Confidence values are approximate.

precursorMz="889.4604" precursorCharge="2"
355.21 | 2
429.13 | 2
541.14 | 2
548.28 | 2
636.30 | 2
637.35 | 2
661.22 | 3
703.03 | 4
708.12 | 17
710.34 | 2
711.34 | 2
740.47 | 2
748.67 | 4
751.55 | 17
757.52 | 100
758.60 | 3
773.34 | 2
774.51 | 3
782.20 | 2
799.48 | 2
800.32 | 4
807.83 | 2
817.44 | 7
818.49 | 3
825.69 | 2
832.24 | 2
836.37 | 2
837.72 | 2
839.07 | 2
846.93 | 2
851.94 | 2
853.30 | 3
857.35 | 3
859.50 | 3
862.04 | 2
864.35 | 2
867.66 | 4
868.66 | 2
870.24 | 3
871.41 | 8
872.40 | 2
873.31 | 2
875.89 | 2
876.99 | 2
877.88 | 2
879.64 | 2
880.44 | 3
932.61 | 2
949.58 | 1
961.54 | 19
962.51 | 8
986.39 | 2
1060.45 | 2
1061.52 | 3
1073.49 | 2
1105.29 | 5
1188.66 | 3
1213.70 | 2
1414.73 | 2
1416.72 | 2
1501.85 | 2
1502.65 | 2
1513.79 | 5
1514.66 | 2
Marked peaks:
864.35 → y8
961.54 → y9 +P
1060.45 → y10 +V
1188.66 → y11 +Q
1414.73 → y13 +PE
708.12 → y13++
751.55 → y14++ +S
817.44 → b7
800.32 → b7-NH3
880.44 → prec-H2O++
818.49 → b7 13C
962.51 → y9 13C
Peptide call: YISPEQVPVEYGGLAR
Estimated probability: 0.99
Chemical formula: C81H124N20O25
Explained intensity: 28%
Backbone bonds with an ion: 6 of 15
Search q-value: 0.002
From protein: Uncharacterized protein (KP509_12G082700, A0A8T2TKM8)
Protein positions: 402-417
Precursor neutral mass: 1776.906 Da

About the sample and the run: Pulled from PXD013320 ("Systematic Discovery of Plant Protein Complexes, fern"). Source organism: Ceratopteris richardii. Sample conditions: run type: fraction series; material: frond extract; extract: native extract, size exclusion chromatography. Peptides were generated by digestion with trypsin. Instrument of acquisition: Orbitrap Fusion. Expect fragment mass errors of up to 0.5 m/z.